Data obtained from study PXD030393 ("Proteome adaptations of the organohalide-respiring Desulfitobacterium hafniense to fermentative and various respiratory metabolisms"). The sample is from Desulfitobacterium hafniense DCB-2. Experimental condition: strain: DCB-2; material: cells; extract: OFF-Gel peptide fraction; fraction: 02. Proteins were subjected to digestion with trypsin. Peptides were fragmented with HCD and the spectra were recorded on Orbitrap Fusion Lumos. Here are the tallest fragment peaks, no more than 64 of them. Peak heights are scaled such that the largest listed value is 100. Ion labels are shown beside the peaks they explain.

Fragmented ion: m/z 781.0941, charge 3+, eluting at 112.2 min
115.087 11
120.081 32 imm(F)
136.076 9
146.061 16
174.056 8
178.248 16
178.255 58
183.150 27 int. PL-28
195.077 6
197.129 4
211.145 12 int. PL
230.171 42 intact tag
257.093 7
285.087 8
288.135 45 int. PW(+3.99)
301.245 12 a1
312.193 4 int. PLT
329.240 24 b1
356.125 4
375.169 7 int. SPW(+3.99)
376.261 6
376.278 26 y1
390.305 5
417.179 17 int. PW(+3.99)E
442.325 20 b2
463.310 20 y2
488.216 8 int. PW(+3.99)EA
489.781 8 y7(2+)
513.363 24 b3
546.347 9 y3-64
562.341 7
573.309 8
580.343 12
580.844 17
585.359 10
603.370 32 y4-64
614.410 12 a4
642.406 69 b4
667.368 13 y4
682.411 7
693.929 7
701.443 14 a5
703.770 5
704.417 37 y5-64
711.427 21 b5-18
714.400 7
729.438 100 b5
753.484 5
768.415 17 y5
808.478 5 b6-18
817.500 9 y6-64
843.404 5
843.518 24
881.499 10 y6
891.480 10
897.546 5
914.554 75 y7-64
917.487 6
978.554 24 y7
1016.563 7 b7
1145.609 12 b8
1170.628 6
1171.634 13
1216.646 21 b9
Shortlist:
1. (+229.16)-VLAESPW(+3.99)EAFPLTGM(+15.99)SK(+229.16) (prob. 90%)
Modified residues: a TMT 6/10/11-plex tag on the N-terminus, oxidation to kynurenine on W7, oxidation on M15 and a TMT 6/10/11-plex tag on K17
Chemical formula: C101[13C]8H171N21[15N]2O31S
Mass error: +7.0 ppm
Matched intensity: 72%
Cleavages seen: 14 of 16
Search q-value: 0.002
Protein's organism: Desulfitobacterium hafniense
Neutral mass: 2340.260 Da
Stretches of unproven order: P6-W7, G14-M15